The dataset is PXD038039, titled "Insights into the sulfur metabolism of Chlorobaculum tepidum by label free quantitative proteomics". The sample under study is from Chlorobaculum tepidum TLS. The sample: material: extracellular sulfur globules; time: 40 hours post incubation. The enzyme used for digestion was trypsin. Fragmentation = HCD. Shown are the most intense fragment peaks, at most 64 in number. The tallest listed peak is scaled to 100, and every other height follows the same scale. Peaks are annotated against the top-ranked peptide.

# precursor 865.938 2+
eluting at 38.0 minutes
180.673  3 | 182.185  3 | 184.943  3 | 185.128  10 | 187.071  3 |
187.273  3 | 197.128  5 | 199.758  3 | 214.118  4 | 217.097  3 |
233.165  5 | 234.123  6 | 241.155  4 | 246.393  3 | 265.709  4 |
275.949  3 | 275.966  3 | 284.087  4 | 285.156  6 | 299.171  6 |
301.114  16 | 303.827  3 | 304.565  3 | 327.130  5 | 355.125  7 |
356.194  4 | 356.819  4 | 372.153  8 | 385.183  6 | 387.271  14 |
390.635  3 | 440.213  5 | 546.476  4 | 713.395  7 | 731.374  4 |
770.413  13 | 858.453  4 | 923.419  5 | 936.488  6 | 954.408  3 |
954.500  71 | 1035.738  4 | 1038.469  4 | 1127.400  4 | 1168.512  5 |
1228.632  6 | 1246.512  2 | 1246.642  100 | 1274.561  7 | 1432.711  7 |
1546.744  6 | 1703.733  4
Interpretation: none found
Neutral mass: 1729.861 Da